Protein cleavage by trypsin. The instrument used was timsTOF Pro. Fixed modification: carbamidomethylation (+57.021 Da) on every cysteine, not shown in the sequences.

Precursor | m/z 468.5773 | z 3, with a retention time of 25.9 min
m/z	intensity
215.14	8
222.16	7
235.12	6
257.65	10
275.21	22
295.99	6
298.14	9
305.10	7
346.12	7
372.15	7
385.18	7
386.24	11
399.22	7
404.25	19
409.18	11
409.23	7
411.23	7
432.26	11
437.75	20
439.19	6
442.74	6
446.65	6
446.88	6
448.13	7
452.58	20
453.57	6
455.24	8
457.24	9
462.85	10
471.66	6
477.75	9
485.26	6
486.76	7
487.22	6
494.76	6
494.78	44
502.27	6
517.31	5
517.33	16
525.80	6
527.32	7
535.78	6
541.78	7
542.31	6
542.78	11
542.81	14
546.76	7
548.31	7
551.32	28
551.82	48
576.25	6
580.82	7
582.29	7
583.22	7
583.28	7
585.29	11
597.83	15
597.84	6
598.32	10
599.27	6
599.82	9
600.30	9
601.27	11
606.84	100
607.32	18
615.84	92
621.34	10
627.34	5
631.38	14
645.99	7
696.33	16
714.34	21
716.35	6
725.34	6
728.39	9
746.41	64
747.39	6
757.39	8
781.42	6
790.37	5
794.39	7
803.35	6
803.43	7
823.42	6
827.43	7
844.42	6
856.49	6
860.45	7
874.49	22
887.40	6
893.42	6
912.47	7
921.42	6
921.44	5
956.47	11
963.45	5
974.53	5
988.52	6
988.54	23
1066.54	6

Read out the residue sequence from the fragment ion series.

Neutral mass 1402.710 Da (precursor m/z 468.5773, 3+).

The y series is read from the C-terminus and starts from water plus a proton (19.018):
y2 275.21: +256.19 = maybe K + K
y3 404.25: +129.04 = E
y4 517.33: +113.08 = L/I
y5 631.38: +114.05 = N
y6 746.41: +115.03 = D
y7 874.49: +128.08 = K
y8 988.54: +114.05 = N
Step from the last y ion to MH+: 415.18 = an unread stretch

From these steps alone: <415.18>NKDNLE<256.19>. L = Leu or Ile.

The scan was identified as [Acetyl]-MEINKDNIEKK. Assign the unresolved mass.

Gap 415.18 -> [Acetyl]-MEI (415.178)
Gap 256.19 -> KK (256.190)
Calculated mass 1402.713 Da; observed 1402.710 Da.

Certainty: very high
Assignments: y2 (275.21); y3-H2O (386.24); y3 (404.25); y7(2+) (437.75); y8(2+) (494.78); y4 (517.33); y9-H2O(2+) (542.31); y9-NH3(2+) (542.81); y9(2+) (551.32); y10-H2O(2+) (606.84); y10-NH3(2+) (607.32); y10(2+) (615.84); y5 (631.38); y6-H2O (728.39); y6 (746.41); y7-H2O (856.49); y7 (874.49); b7 (887.40); y8 (988.54)